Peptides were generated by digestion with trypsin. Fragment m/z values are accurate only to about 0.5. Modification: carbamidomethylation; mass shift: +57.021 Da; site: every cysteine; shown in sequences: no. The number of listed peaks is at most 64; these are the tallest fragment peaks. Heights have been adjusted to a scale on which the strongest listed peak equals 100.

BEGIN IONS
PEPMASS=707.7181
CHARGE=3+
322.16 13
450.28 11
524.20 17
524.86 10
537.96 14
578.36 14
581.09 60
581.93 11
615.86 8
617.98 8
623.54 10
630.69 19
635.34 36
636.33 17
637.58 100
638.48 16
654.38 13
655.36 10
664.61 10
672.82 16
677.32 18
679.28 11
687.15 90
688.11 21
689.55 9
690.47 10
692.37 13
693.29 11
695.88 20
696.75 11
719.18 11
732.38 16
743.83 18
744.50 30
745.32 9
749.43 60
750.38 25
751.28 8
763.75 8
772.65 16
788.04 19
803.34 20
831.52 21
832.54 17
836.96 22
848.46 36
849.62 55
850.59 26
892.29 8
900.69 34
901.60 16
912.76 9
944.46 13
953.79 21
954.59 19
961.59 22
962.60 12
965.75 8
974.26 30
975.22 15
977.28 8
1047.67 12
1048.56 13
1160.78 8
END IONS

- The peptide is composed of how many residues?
  Residue count: 18.

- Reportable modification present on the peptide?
  No, nothing to report.

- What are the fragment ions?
  322.16: y2 | 450.28: y3 | 578.36: y4 | 635.34: y5 | 749.43: y6 | 848.46: y7 | 961.59: y8 | 537.96: y9^2 | 654.38: b6 | 1047.67: b9 | 1160.78: b10 | 581.09: b10^2 | 637.58: b11^2 | 687.15: b12^2 | 772.65: b14^2 | 900.69: b16^2 | 974.26: b17^2 | 732.38: y6-NH3 | 831.52: y7-NH3 or y14-H2O^2 | 636.33: y5+i | 750.38: y6+i | 962.60: y8+i

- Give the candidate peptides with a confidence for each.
  LSKIDPYMVILVNGQQFR (very strong, 99%)

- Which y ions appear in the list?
  y2, y3, y4, y5, y6, y7, y8 and y9.

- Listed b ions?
  b6, b9, b10, b11, b12, b14, b16 and b17.

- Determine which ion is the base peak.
  m/z 637.58, ion b11^2, the first 11 residues (LSKIDPYMVIL), charge 2+.

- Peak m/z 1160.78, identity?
  The m/z 1160.78 peak is b10, meaning the first 10 residues (LSKIDPYMVI), charge 1+.